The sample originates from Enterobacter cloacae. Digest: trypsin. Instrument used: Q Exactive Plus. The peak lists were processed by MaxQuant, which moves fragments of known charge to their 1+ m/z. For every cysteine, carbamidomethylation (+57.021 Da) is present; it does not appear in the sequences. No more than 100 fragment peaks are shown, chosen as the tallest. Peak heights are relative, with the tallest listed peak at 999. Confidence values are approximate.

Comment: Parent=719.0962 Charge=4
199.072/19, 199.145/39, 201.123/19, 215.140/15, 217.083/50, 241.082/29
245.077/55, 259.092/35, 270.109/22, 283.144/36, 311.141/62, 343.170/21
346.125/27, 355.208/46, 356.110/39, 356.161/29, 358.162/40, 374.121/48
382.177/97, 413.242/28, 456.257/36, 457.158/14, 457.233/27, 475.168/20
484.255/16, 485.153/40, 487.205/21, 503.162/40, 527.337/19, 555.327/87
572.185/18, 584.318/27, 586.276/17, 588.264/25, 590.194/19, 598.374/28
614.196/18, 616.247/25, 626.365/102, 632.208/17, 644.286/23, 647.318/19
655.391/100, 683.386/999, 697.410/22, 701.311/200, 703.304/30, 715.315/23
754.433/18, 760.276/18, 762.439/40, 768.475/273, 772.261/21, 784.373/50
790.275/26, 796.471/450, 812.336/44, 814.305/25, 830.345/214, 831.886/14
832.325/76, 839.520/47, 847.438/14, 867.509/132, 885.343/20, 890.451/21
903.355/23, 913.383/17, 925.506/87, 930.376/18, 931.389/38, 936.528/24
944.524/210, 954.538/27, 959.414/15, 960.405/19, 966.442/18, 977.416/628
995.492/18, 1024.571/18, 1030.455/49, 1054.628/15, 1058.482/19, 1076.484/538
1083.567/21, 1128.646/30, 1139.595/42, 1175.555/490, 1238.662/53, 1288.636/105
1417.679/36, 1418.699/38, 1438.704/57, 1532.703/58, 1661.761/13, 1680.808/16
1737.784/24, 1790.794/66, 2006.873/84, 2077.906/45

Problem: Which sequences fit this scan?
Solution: ARDIVAGIASEEEDEIVVFEGCEHAK - 0.99

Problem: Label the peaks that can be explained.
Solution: {"internal-SE-H2O": 199.072, "internal-VV": 199.145, "y(2)-NH3+": 201.123, "internal-SE": 217.083, "internal-EE-H2O": 241.082, "internal-ED": 245.077, "internal-EE": 259.092, "b(3)+": 343.170, "internal-SEE": 346.125, "y(3)+": 355.208, "internal-EED-H2O": 356.110, "internal-DEI": 358.162, "internal-EED": 374.121, "b(4)+": 456.257, "internal-DEIV": 457.233, "internal-SEEE": 475.168, "y(4)+": 484.255, "internal-EDEI": 487.205, "internal-EEED": 503.162, "b(5)+": 555.327, "b(6)+": 626.365, "y(5)+": 644.286, "a(7)+": 655.391, "b(7)+": 683.386, "y(6)+": 701.311, "a(8)+": 768.475, "b(15)-H2O++": 784.373, "b(8)+": 796.471, "y(7)-H2O+": 812.336, "y(7)+": 830.345, "b(9)+": 867.509, "b(17)-H2O++": 890.451, "b(10)-H2O+": 936.528, "b(10)+": 954.538, "y(8)-H2O+": 959.414, "y(8)+": 977.416, "y(18)-H2O++": 1030.455, "y(9)-H2O+": 1058.482, "y(9)+": 1076.484, "y(10)+": 1175.555, "y(11)+": 1288.636, "y(12)+": 1417.679, "y(13)+": 1532.703, "y(14)+": 1661.761, "b(16)-H2O+": 1680.808, "y(15)+": 1790.794, "y(17)+": 2006.873, "y(18)+": 2077.906}